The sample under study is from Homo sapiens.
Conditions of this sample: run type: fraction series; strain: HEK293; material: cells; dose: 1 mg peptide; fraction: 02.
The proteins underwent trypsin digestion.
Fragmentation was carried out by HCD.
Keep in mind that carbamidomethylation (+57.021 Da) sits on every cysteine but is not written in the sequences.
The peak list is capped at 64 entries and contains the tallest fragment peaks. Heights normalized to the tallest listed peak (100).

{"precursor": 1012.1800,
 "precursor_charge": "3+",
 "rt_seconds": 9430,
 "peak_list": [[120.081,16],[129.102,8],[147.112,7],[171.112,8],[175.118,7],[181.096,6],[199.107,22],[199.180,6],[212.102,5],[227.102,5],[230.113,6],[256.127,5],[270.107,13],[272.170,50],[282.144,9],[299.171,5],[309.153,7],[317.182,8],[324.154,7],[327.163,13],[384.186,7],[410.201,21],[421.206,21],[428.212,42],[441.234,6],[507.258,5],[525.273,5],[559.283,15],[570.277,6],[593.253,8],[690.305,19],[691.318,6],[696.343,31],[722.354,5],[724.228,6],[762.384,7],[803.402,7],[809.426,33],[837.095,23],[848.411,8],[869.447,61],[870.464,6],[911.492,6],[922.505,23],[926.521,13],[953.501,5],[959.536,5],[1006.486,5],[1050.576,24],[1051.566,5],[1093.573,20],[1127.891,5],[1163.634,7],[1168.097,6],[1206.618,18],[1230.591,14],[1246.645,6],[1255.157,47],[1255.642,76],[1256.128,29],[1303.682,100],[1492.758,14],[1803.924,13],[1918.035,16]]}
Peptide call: TPTQPPPEPGDLPTIEEALQIIHSAEPR via the M+1 peak
Posterior probability: 90%
Alternatives: none found
Elemental formula: C134H213N35O45 | Precursor neutral mass: 3033.518 Da (M+1 peak) | Residues whose order the peaks leave open: T1-P2, T3-Q4, P7-E8, P9-L12, P13-I15, E16-A18, S24-E26
Fragment annotation: 175.118 y1, 272.170 y2, 559.283 y5, 696.343 y6, 809.426 y7, 922.505 y8, 1050.576 y9, 1163.634 y10, 1492.758 y13, 1093.573 y20²⁺, 1206.618 y22²⁺, 1255.157 y23²⁺, 1303.682 y24²⁺, 199.107 b2, 428.212 b4, 525.273 b5, 848.411 b8, 1230.591 b12, 384.186 y3-NH3, 1246.645 y23-NH3²⁺, 181.096 b2-H2O, 282.144 b3-H2O, 410.201 b4-H2O, 507.258 b5-H2O, 171.112 a2, 212.102 internal-TQ-H2O, 227.102 internal-PE, 230.113 internal-TQ, 270.107 internal-PGD, 309.153 internal-PTQ-H2O, 324.154 internal-PPE, 327.163 internal-PTQ, 421.206 internal-PPPE, 441.234 internal-PTIE, 570.277 internal-PTIEE, 593.253 internal-PPEPGD